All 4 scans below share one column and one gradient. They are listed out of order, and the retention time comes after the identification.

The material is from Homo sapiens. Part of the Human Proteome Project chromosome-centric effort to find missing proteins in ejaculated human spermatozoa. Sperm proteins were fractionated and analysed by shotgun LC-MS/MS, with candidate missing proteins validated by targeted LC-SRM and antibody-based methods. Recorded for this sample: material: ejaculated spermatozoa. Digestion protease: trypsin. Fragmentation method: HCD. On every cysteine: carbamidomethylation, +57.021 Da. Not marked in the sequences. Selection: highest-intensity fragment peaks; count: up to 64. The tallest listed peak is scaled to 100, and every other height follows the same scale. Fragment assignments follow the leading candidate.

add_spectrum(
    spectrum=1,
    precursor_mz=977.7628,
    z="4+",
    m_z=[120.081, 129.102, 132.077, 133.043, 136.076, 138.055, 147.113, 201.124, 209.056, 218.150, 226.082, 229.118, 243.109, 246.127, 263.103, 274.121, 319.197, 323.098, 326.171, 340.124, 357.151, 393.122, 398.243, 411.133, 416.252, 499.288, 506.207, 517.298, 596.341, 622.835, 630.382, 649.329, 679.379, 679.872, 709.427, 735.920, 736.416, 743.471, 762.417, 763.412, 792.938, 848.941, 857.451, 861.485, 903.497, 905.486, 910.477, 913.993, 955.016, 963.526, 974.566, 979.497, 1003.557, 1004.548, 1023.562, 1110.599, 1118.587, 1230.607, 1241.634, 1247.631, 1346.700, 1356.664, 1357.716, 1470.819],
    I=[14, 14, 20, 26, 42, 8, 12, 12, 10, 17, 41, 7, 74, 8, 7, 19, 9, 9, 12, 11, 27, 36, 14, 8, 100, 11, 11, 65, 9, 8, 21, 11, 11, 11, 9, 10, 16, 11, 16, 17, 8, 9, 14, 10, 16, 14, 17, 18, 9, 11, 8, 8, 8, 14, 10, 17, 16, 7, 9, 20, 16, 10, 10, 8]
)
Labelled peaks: y(1)-H2O = 129.102, immonium C(cam) = 133.043, immonium Y = 136.076, y(1) = 147.113, y(2)-NH3 = 201.124, y(2) = 218.150, b(2)-NH3 = 226.082, internal-VE = 229.118, b(2) = 243.109, internal-LC-CO = 246.127, internal-LC = 274.121, y(3) = 319.197, b(3)-NH3 = 340.124, b(3) = 357.151, internal-CYS-H2O = 393.122, y(4)-H2O = 398.243, internal-CYS = 411.133, y(4) = 416.252, y(5)-H2O = 499.288, y(5) = 517.298, internal-PGSLLQ = 596.341, y(6) = 630.382, internal-PHTEAL = 649.329, y(7) = 743.471, b(16)-NH3++ = 848.941, b(16)++ = 857.451, y(8) = 903.497, b(17)-NH3++ = 905.486, b(17)++ = 913.993, b(18)-NH3++ = 955.016, b(18)++ = 963.526, y(9) = 1004.548, y(10) = 1118.587, y(11)-NH3 = 1230.607, y(11) = 1247.631, y(12) = 1346.700
ID: NQNPGSLLQLPHTEALLVLCYSIVENTCIITPTAK
How sure: secure, 99%
Close rivals: -
RT: 68.1 min

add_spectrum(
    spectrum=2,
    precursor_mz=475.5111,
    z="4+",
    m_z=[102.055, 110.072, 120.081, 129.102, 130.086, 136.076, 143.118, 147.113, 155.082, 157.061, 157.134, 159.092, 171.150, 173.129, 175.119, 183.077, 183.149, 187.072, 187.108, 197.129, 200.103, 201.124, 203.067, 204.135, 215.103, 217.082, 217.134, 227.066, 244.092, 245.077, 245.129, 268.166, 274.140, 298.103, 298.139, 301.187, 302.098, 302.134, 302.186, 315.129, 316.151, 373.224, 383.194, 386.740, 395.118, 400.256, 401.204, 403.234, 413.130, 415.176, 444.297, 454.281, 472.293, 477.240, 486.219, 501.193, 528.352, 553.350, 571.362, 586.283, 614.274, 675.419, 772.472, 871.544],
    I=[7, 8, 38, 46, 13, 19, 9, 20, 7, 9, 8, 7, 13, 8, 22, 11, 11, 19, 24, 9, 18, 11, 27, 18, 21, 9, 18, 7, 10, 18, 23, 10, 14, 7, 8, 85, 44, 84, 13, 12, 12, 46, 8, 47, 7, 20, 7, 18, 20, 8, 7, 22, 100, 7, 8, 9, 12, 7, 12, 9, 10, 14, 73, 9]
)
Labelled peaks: immonium E = 102.055, immonium F = 120.081, y(1)-H2O = 129.102, y(1)-NH3 = 130.086, y(1) = 147.113, b(2)-NH3 = 183.077, y(2)-NH3 = 187.108, b(2) = 200.103, y(2) = 204.135, b(3)-NH3 = 298.103, internal-LSD-H2O = 298.139, y(3) = 301.187, internal-DEG = 302.098, internal-SDV = 302.134, b(3) = 315.129, internal-LSD = 316.151, internal-PFK = 373.224, y(7)++ = 386.740, y(4) = 400.256, internal-SDVV = 401.204, internal-VPFK = 472.293, b(5) = 501.193, y(5) = 528.352, a(6) = 586.283, b(6) = 614.274, y(6) = 675.419, y(7) = 772.472, y(8) = 871.544
ID: AQDEGLLSDVVPFKVPGK
How sure: secure, 99%
Close rivals: -
RT: 48.6 min

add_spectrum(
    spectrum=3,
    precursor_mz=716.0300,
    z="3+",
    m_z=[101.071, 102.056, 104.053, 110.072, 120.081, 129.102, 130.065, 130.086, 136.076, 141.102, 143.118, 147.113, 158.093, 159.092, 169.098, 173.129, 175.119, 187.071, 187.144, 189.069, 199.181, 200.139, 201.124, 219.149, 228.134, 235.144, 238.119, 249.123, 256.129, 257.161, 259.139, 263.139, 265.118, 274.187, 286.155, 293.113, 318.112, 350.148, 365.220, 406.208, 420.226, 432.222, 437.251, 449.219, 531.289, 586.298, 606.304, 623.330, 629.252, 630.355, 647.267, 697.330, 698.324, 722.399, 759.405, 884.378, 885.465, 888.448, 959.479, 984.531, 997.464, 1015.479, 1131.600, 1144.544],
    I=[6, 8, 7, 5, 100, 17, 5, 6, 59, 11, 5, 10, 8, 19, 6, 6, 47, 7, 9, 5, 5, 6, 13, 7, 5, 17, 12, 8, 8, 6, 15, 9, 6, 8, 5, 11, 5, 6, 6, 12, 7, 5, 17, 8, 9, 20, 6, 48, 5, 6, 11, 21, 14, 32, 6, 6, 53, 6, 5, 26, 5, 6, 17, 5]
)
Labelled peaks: immonium E = 102.056, immonium M = 104.053, immonium F = 120.081, immonium Y = 136.076, internal-PA-CO = 141.102, y(1)-NH3 = 158.093, immonium W = 159.092, internal-PA = 169.098, internal-SL-CO = 173.129, y(1) = 175.119, internal-GE = 187.071, b(2) = 189.069, internal-SL = 201.124, internal-VY-CO = 235.144, internal-PAS-H2O = 238.119, internal-PAS = 256.129, y(2)-NH3 = 257.161, internal-VY = 263.139, y(2) = 274.187, internal-VW = 286.155, b(3) = 318.112, internal-WY = 350.148, y(3)-NH3 = 420.226, y(3) = 437.251, internal-YVW = 449.219, y(4)-NH3 = 606.304, y(4) = 623.330, b(6) = 647.267, y(5) = 722.399, b(9)-H2O = 884.378, y(6) = 885.465, y(7) = 984.531, b(10)-H2O = 997.464, b(10) = 1015.479, y(8) = 1131.600, b(11)-H2O = 1144.544
ID: MGESLEPASLFVYVWYVR
How sure: secure, 99%
Close rivals: -
RT: 71.6 min

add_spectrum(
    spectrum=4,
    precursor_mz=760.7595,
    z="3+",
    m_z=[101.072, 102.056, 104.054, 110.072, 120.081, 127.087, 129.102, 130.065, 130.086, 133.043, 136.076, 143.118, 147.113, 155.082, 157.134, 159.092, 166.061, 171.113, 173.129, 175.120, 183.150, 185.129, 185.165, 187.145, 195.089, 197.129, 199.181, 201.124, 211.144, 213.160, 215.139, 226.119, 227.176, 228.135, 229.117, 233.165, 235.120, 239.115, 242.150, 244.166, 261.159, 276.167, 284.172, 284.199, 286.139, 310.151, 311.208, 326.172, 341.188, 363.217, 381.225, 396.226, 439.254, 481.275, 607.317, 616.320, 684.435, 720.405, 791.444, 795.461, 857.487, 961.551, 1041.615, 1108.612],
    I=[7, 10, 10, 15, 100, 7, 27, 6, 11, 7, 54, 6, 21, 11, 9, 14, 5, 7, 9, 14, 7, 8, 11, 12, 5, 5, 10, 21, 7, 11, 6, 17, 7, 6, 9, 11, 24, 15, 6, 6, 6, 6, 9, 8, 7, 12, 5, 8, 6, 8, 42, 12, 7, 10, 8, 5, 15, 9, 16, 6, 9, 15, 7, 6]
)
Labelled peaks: immonium M = 104.054, immonium H = 110.072, immonium F = 120.081, y(1)-H2O = 129.102, y(1)-NH3 = 130.086, immonium Y = 136.076, internal-LG-CO = 143.118, y(1) = 147.113, internal-LA-CO = 157.134, internal-LG = 171.113, internal-TV-CO = 173.129, internal-LP-CO = 183.150, internal-LA = 185.129, internal-VL-CO = 185.165, internal-LL-CO = 199.181, internal-TV = 201.124, internal-LP = 211.144, internal-VL = 213.160, internal-LL = 227.176, internal-PH = 235.120, b(2) = 239.115, internal-ALG = 242.150, y(2) = 284.172, internal-VLA = 284.199, b(3) = 310.151, y(3)-H2O = 363.217, y(3) = 381.225, b(8)++ = 396.226, b(10)++ = 481.275, b(6) = 607.317, b(7) = 720.405, b(8) = 791.444, y(7) = 857.487, b(10) = 961.551, y(9) = 1041.615, b(11) = 1108.612
ID: THAPTVLALGFMALYSLLPHK
How sure: secure, 99%
Close rivals: -
RT: 73.5 min